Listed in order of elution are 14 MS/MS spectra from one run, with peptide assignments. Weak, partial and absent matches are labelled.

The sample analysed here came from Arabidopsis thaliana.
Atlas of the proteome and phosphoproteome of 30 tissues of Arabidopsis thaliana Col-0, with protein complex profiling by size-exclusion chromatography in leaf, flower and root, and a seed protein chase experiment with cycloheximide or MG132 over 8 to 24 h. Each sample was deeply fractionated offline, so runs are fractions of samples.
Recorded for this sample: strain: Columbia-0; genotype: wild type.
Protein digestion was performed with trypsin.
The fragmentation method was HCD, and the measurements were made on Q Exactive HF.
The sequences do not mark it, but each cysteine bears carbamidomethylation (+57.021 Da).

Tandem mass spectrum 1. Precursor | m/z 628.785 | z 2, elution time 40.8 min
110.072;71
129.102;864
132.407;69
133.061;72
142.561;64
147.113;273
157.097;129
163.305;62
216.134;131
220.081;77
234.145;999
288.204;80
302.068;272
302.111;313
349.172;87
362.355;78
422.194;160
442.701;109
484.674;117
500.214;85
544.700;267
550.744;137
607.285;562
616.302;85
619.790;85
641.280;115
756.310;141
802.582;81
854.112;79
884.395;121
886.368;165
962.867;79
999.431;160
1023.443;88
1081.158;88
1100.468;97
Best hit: (carb)-LTDKDYEDSK
Conf.: 0.90
Competing matches: none in contention
Calculated monoisotopic mass: 1255.5568 Da | Bond coverage: 8 of 9 | Residues the ladder does not order: Y6-E7
Annotation: 129.102 [a1], 147.113 [y1], 157.097 [b1], 216.134 [y2-H2O], 234.145 [y2], 349.172 [y3], 442.701 [y7++], 500.214 [y8++], 550.744 [y9++], 616.302 [b5], 619.790 [precursor-H2O++], 641.280 [y5], 756.310 [y6], 884.395 [y7], 999.431 [y8], 1023.443 [b8], 1100.468 [y9]

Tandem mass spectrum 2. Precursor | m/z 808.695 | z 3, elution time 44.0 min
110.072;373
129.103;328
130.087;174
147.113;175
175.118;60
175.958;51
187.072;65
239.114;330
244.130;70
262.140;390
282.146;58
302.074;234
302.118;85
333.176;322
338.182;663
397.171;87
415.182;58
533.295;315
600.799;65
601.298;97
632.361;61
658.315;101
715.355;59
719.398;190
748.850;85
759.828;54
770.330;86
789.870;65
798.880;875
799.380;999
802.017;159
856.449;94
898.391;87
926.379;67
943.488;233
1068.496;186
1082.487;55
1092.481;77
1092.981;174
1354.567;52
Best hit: HTAGNWSGDANDKGIQTSEDYR selected as M+2
Conf.: 0.90
Competing matches: none in contention
Calculated monoisotopic mass: 2421.0581 Da | Bond coverage: 7 of 21 | Residues the ladder does not order: H1-T2, A3-D9, A10-K13, G14-I15, T17-D20
Annotation: 110.072 [Imm-H], 175.118 [y1], 239.114 [b2], 338.182 [y2], 397.171 [b8-H2O++], 748.850 [y13++], 770.330 [y6], 802.017 [precursor-H2O+++], 898.391 [y7], 926.379 [b9], 1068.496 [y9], 1092.481 [y20++], 1092.981 [y20++ isotope], 1354.567 [b13]

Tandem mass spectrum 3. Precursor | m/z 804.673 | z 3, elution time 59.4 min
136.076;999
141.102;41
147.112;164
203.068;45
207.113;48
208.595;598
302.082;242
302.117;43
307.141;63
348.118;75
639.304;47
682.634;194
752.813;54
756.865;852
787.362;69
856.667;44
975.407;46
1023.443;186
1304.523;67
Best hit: DSYPATNNMIHTNDSQEWCK selected as M+1
Conf.: 0.90
Competing matches: none in contention
Calculated monoisotopic mass: 2409.9954 Da | Bond coverage: 5 of 19 | Residues the ladder does not order: D1-S2, P4-I10, H11-W18
Annotation: 136.076 [Imm-Y], 147.112 [y1], 203.068 [b2], 307.141 [y2], 348.118 [b3-H2O], 682.634 [y17+++], 1023.443 [y17++], 1304.523 [y10]

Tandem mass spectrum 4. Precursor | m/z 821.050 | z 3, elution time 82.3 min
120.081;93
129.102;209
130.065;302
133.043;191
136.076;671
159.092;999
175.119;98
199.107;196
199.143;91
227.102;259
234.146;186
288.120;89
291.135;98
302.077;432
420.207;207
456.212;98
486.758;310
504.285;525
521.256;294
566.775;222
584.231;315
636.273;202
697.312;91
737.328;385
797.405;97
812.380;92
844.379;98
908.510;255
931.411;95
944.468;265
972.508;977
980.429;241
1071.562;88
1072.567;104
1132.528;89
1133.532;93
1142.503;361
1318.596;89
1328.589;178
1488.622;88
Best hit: KVYGGDGGSYSAWCPEELPM(ox)LK selected as M+1
Conf.: 0.60
Competing matches: something unlisted (confidence 0.40)
Annotation: 129.102 [y1-H2O], 133.043 [Imm-C(cam)], 136.076 [Imm-Y], 159.092 [Imm-W], 199.107 [int PE-CO], 227.102 [int PE], 486.758 [y8++], 504.285 [y4], 566.775 [y9++], 908.510 [y8-CH4SO], 972.508 [y8], 1132.528 [y9], 1133.532 [y9 isotope], 1142.503 [b12], 1328.589 [b13], 1488.622 [b14]

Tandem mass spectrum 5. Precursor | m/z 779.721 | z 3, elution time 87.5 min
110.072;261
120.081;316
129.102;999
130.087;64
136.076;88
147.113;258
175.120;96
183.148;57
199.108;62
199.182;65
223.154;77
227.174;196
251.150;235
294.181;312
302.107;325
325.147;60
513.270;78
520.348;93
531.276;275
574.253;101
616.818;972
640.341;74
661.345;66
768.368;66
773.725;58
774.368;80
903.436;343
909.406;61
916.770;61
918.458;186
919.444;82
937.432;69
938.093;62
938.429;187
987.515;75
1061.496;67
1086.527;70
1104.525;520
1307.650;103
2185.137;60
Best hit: KSDSLPVFDDPGRDGDDLLFK selected as M+1
Conf.: 0.90
Competing matches: none in contention
Calculated monoisotopic mass: 2335.1332 Da | Bond coverage: 5 of 20 | Residues the ladder does not order: K1-L5, P6-D10, P11-D17
Annotation: 120.081 [Imm-F], 129.102 [y1-H2O], 130.087 [y1-NH3], 147.113 [y1], 199.108 [b2-NH3], 199.182 [int LL-CO], 227.174 [int LL], 294.181 [y2], 513.270 [b5-H2O], 520.348 [y4], 531.276 [b5], 574.253 [int PVFDD], 616.818 [y11++], 903.436 [y16++], 1104.525 [b10]

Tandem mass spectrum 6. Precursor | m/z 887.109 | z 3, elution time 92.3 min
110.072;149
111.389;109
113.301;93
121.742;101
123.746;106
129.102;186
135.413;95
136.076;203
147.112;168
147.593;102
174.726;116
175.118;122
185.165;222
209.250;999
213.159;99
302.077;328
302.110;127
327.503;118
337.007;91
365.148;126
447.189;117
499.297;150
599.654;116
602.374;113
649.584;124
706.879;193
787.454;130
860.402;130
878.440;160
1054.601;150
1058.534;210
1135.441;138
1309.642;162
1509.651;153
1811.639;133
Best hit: LVFKNPGMEDDPTCGPIIDDIAIK selected as M+1
Conf.: 0.90
Competing matches: none in contention
Calculated monoisotopic mass: 2657.3081 Da | Bond coverage: 7 of 23 | Residues the ladder does not order: L1-V2, F3-N5, P6-D11, P12-C14, P16-I17, I18-I23
Annotation: 129.102 [y1-H2O], 147.112 [y1], 185.165 [a2], 213.159 [b2], 499.297 [y9++], 602.374 [b5], 706.879 [y13++], 787.454 [y7], 1054.601 [y10]

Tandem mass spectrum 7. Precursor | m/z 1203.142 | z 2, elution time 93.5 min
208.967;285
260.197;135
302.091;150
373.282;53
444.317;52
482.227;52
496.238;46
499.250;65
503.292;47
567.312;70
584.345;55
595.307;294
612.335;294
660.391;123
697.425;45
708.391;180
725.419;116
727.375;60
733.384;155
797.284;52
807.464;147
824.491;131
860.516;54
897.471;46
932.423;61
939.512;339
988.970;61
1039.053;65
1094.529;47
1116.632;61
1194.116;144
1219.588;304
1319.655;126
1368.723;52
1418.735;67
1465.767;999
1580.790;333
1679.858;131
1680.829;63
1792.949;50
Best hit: VLDNGLLVDPHDQQSISEALLK selected as M+1
Conf.: 0.99
Competing matches: none in contention
Calculated monoisotopic mass: 2403.2646 Da | Bond coverage: 13 of 21 | Residues the ladder does not order: V1-D3, N4-G5, H11-D12, S15-I16, S17-E18, L21-K22
Annotation: 260.197 [y2], 373.282 [y3], 444.317 [y4], 482.227 [b5-NH3], 499.250 [b5], 595.307 [b6-NH3], 612.335 [b6], 660.391 [y6], 697.425 [a7], 708.391 [b7-NH3], 725.419 [b7], 733.384 [y13++], 807.464 [b8-NH3], 824.491 [b8], 860.516 [y8], 939.512 [b9], 1039.053 [y19++], 1116.632 [y10], 1194.116 [precursor-NH3++], 1368.723 [y12], 1465.767 [y13], 1580.790 [y14], 1679.858 [y15], 1792.949 [y16]

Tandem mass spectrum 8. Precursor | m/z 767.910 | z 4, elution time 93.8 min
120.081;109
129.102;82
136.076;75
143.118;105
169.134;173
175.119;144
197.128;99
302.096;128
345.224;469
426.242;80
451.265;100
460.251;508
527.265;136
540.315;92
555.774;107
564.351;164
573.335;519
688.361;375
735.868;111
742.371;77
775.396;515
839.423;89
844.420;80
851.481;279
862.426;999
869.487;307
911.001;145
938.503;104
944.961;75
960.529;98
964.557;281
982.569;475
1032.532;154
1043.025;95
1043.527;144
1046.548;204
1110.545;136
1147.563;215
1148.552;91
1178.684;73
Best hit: LISHLGFTLPVAEKDQAVDGLSSDLN(deam)GIR selected as M+2
Conf.: 0.90
Competing matches: none in contention
Calculated monoisotopic mass: 3065.6033 Da | Bond coverage: 17 of 28 | Residues the ladder does not order: L1-H4, G6-T8, A12-A17, G27-I28
Annotation: 120.081 [Imm-F], 169.134 [int PV-CO], 175.119 [y1], 197.128 [int PV], 345.224 [y3], 426.242 [b8-H2O++], 451.265 [b4], 460.251 [y4], 540.315 [b10++], 564.351 [b5], 573.335 [y5], 688.361 [y6], 775.396 [y7], 844.420 [y8-H2O], 851.481 [b8-H2O], 862.426 [y8], 869.487 [b8], 911.001 [b17++], 944.961 [y18++], 960.529 [b18++], 964.557 [b9-H2O], 982.569 [b9], 1032.532 [y10], 1043.025 [y20++], 1043.527 [y20++ isotope], 1046.548 [b20++], 1147.563 [y11], 1178.684 [b11]

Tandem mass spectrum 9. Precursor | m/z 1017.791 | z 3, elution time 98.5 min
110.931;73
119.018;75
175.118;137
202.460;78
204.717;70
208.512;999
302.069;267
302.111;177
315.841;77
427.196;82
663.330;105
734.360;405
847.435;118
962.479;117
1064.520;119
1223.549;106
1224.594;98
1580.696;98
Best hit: GSGSGVNNWIVHMEGGGWCTDIATCVQR selected as M+3
Conf.: 0.80
Competing matches: something unlisted (confidence 0.20)
Annotation: 175.118 [y1], 427.196 [b6-H2O], 663.330 [y5], 734.360 [y6], 847.435 [y7], 962.479 [y8], 1223.549 [y10], 1580.696 [y14]

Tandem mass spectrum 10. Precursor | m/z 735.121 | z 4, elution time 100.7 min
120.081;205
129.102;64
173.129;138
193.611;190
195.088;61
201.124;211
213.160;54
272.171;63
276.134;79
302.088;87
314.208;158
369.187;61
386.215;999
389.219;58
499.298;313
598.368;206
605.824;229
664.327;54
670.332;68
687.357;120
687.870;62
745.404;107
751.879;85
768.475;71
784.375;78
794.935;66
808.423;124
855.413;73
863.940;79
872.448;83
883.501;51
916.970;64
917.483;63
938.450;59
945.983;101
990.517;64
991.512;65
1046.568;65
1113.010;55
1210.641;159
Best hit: GHNFTLNATFDEVDLSKYDGLVIPGGR selected as M+2
Conf.: 0.99
Competing matches: none in contention
Calculated monoisotopic mass: 2934.4512 Da | Bond coverage: 15 of 26 | Residues the ladder does not order: G1-H2, N3-L6, D11-E12, D14-K17, P24-R27
Annotation: 120.081 [Imm-F], 173.129 [int LS-CO], 193.611 [y4++], 195.088 [b2], 201.124 [int LS], 213.160 [int LV], 369.187 [y4-NH3], 386.215 [y4], 499.298 [y5], 598.368 [y6], 670.332 [b6], 745.404 [y14++], 768.475 [y8], 784.375 [b7], 794.935 [y15++], 855.413 [b8], 883.501 [y9], 916.970 [y17++], 938.450 [b9-H2O], 990.517 [y18++], 1046.568 [y10], 1113.010 [b20++]

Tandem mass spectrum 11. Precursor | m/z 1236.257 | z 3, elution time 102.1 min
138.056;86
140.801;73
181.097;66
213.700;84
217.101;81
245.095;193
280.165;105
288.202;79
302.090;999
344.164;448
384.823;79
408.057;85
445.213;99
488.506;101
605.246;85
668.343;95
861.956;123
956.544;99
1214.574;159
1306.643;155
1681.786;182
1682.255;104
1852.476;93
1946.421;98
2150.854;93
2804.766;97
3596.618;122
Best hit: M(ox)PVTCFNDIEAACQ(deam)TLDKGSYSDENLNLTILR selected as M+1
Conf.: 0.20
Competing matches: M(ox)PVTCFNDIEAACQTLDKGSYSDENLNLTILR selected as M+2 (confidence 0.15); M(ox)PVTCFN(deam)DIEAACQTLDKGSYSDENLNLTILR selected as M+1 (confidence 0.15); something unlisted (confidence 0.50)
Either deamidation, or the instrument picked a heavier isotope.
Annotation, assuming the first: 181.097 [b2-CH4SO], 217.101 [a2], 245.095 [b2], 280.165 [b3-CH4SO], 288.202 [y2], 344.164 [b3], 445.213 [b4], 605.246 [b5], 861.956 [y15++], 1214.574 [precursor-CH4SO+++], 1306.643 [y23++], 1681.786 [y29++]

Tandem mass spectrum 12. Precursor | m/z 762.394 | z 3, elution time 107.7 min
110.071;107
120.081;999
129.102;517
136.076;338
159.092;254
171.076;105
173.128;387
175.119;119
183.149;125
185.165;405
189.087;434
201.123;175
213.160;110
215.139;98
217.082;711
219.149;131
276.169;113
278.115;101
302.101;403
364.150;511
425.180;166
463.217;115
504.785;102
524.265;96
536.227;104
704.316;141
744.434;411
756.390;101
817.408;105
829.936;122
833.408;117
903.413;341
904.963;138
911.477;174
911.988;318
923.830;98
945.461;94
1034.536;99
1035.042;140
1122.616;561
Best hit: SEFVYNFFKPIATDVEHLK selected as M+1
Conf.: 0.90
Competing matches: none in contention
Calculated monoisotopic mass: 2283.1576 Da | Bond coverage: 5 of 18 | Residues the ladder does not order: S1-E2, N6-K9, P10-K19
Annotation: 110.071 [Imm-H], 120.081 [Imm-F], 129.102 [y1-H2O], 136.076 [Imm-Y], 189.087 [a2], 217.082 [b2], 276.169 [int FK], 278.115 [int YN], 364.150 [b3], 425.180 [int YNF], 463.217 [b4], 756.390 [precursor-NH3+++], 829.936 [y14++], 911.477 [y15++], 1034.536 [y17++], 1035.042 [y17++ isotope], 1122.616 [y10]

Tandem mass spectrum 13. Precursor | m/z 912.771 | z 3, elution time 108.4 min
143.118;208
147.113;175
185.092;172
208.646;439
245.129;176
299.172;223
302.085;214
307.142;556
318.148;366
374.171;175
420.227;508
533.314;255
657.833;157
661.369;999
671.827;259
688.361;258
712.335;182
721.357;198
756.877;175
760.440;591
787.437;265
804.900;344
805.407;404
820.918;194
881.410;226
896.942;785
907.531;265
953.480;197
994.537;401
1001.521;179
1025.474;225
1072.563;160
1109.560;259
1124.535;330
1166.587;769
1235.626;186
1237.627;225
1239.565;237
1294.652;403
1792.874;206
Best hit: GSVDPFHVDAVDTTGAGDSFVGALLCK selected as M+1
Conf.: 0.99
Competing matches: none in contention
Calculated monoisotopic mass: 2734.2908 Da | Bond coverage: 14 of 26 | Residues the ladder does not order: G1-A10, S19-F20, G22-A23
Annotation: 147.113 [y1], 245.129 [int PF], 307.142 [y2], 420.227 [y3], 533.314 [y4], 661.369 [y6], 712.335 [b14-H2O++], 760.440 [y7], 994.537 [y9], 1025.474 [b10], 1109.560 [y10], 1124.535 [b11], 1166.587 [y11], 1237.627 [y12], 1239.565 [b12], 1294.652 [y13]

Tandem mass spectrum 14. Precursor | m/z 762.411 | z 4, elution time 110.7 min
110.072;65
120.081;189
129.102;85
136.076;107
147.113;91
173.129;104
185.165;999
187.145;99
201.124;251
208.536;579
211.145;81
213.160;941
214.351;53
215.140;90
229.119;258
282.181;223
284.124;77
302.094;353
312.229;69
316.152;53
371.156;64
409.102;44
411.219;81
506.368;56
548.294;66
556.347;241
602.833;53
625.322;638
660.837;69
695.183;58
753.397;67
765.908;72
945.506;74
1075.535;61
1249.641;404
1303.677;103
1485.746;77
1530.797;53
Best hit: VLVESLFGATFHTIPLAPGESWHPNVVK selected as M+1
Conf.: 0.90
Competing matches: none in contention
Calculated monoisotopic mass: 3044.6124 Da | Bond coverage: 9 of 27 | Residues the ladder does not order: V1-L2, E4-F7, G8-I14, P15-L16, P18-H23, P24-N25
Annotation: 110.072 [Imm-H], 120.081 [Imm-F], 129.102 [y1-H2O], 147.113 [y1], 173.129 [y3++], 185.165 [a2], 187.145 [int TI-CO], 201.124 [int SL], 211.145 [int IP], 213.160 [b2], 215.140 [int TI], 229.119 [int VE], 282.181 [int PLA], 284.124 [int PGE], 312.229 [b3], 316.152 [int VES], 371.156 [int PGES], 556.347 [y5], 625.322 [y11++], 660.837 [y12++], 753.397 [y21+++], 765.908 [y14++], 1249.641 [y11], 1530.797 [y14]